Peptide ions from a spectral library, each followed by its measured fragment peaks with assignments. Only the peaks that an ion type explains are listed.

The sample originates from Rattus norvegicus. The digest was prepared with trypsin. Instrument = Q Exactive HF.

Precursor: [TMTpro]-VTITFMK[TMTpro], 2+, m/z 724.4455
305.214 21 cleaved tag
376.288 23 a1
404.282 46 b1
451.320 53 y1
487.319 4 b2-18
505.330 32 b2
582.360 23 y2
590.419 7 a3
600.404 6 b3-18
618.414 24 b3
701.451 10 b4-18
719.462 28 b4
729.428 26 y3
830.476 39 y4
838.535 6 a5
848.520 11 b5-18
866.530 20 b5
943.560 12 y5
997.570 15 b6
1044.607 33 y6
1447.883 100 parent
ID confidence: confident, 99%

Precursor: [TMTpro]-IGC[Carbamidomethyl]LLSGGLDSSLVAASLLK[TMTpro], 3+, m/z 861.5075
143.118 3 int GL-28
171.113 4 int GL
201.123 3 int LS
202.082 3 int SGG
286.140 3 int GLD
305.214 5 cleaved tag
315.166 4 int LSGG
343.161 10 int GGLD
418.298 13 b1
451.320 79 y1
564.404 100 y2
635.350 14 b3
677.488 27 y3
720.439 4 a4
746.509 3 y4-18
748.434 58 b4
764.519 44 y4
817.546 4 y5-18
835.556 32 y5
888.581 4 y6-18
906.593 34 y6
930.540 10 b6-18
948.550 61 b6
987.561 21 b7-18
1005.571 21 b7
1005.662 15 y7
1044.582 5 b8-18
1062.593 97 b8
1118.744 3 y8
1147.682 4 a9
1175.677 48 b9
1272.693 16 b10-18
1290.704 31 b10
1359.726 10 b11-18
1377.736 27 b11
1436.774 3 a12
1446.758 41 b12-18
1464.768 13 b12
1559.841 21 b13-18
1577.851 10 b13
1676.920 5 b14
ID confidence: confident, 99%

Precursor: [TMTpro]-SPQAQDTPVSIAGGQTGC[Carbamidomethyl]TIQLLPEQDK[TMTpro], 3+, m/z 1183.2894
169.133 2 int PV-28
197.128 1 int PV
227.102 1 int PE
242.150 2 int IQ
266.150 4 int PVS-18
284.160 2 int PVS
305.214 2 cleaved tag
319.107 1 int TGC[Carbamidomethyl]
343.197 1 int TIQ
355.234 2 int IQL
392.246 12 b1
451.319 11 y1
566.346 6 y2
617.357 8 b3
641.287 1 int PQAQDT
677.378 2 y3-17
688.395 8 b4
694.405 8 y3
816.453 9 b5
823.448 4 y4
902.492 2 y5-18
903.480 1 y5-17
920.500 100 y5
931.479 19 b6
1033.585 2 y6
1111.566 1 b8-18
1129.580 2 b8
1146.668 8 y7
1200.661 2 a9
1228.649 17 b9
1256.715 1 y8-18
1257.703 3 y8-17
1274.727 6 y8
1297.669 6 b10-18
1315.681 8 b10
1387.811 2 y9
1400.771 1 a11
1410.754 10 b11-18
1428.765 8 b11
1481.791 1 b12-18
1488.859 1 y10
1499.802 11 b12
1556.823 3 b13
1613.846 2 b14
1741.903 2 b15
1824.935 2 b16-18
ID confidence: confident, 99%

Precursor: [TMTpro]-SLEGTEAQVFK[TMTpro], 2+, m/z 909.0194
305.214 29 cleaved tag
364.252 7 a1
392.246 41 b1
451.320 77 y1
477.335 8 a2
505.330 24 b2
598.388 91 y2
606.378 9 a3
634.373 56 b3
691.394 19 b4
697.457 48 y3
764.448 9 a5
792.441 29 b5
808.489 10 y4-17
825.515 31 y4
893.490 12 a6
896.552 39 y5
903.475 15 b6-18
921.484 64 b6
964.527 5 a7
992.522 62 b7
1025.598 17 y6
1092.585 17 a8
1102.573 9 b8-18
1120.580 100 b8
1126.642 11 y7
1183.664 38 y8
1191.656 9 a9
1201.638 7 b9-18
1219.649 71 b9
1312.706 19 y9
1366.717 33 b10
1425.793 13 y10
ID confidence: confident, 99%

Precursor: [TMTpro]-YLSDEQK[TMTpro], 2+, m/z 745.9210
305.214 13 cleaved tag
440.283 9 a1
451.320 13 y1
468.277 23 b1
553.367 2 a2
562.351 2 y2-17
579.378 7 y2
581.361 12 b2
668.394 6 b3
690.410 4 y3-18
708.420 15 y3
736.915 3 parent-18^2
783.420 24 b4
823.448 8 y4
884.468 2 a5
892.472 1 y5-18
910.479 17 y5
912.463 12 b5
1012.529 3 a6
1023.564 15 y6
1040.519 12 b6
1490.833 100 parent
ID confidence: confident, 99%

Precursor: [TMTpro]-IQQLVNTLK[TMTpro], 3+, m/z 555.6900
188.103 3 int NT-28
198.087 4 int NT-18
216.098 7 int NT
305.214 11 cleaved tag
390.303 5 a1
418.298 37 b1
451.320 78 y1
546.357 61 b2
564.404 33 y2
646.421 7 a3
647.441 3 y3-18
665.452 12 y3
674.415 100 b3
759.504 6 a4
761.484 7 y4-18
762.468 10 y4-17
779.495 26 y4
787.499 44 b4
861.536 3 y5-17
878.562 5 y5
886.567 10 b5
1083.647 3 b7-18
ID confidence: confident, 99%